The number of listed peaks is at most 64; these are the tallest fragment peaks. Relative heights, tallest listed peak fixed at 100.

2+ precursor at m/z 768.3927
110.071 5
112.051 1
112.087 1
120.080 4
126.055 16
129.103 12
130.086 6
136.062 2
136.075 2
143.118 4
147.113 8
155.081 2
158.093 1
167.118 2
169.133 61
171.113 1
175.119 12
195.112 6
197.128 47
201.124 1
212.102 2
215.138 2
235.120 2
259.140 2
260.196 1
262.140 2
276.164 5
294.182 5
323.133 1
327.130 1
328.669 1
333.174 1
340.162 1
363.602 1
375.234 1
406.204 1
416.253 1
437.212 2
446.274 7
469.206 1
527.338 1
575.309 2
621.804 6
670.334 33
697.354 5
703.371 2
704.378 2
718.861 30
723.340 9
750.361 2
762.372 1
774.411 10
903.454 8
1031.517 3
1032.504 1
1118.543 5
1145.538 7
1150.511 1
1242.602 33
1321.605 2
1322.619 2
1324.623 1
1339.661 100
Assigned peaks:
mz,ion
175.12,y1+ +R
276.16,y2+ +T
375.23,y3+ +V
446.27,y4+ +A
575.31,y5+ +E
703.37,y6+ +Q
774.41,y7+ +A
903.45,y8+ +E
1031.52,y9+ +Q
1145.54,y10+ +N
1242.60,y11+ +P
621.80,y11++
1339.66,y12+ +P
670.33,y12++
718.86,y13++ +P
197.13,b2+ +VP
294.18,b3+ +P
762.37,b7+
158.09,y1-NH3+
259.14,y2-NH3+
1322.62,y12-NH3+
169.13,a2+
143.12,internal-AV-CO
167.12,internal-PP-CO
171.11,internal-AV
195.11,internal-PP
201.12,internal-VT
212.10,internal-PN
340.16,internal-PNQ
437.21,internal-PPNQ
469.21,internal-PNQE
112.09,imm R-NH3
Suggested sequence: VPPPNQEAQEAVTR
Est. probability: 0.99
Calculated monoisotopic mass: 1534.7740 Da
Mass error: -2.0 ppm
Matched intensity: 79%
Bonds covered: 13 of 13
Source protein: Plectin (PLEC, Q15149)
Organism: Homo sapiens

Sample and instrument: The origin of the sample is Homo sapiens. The sample: material: cell line; strain: JHOS2. Peptide fragmentation: HCD.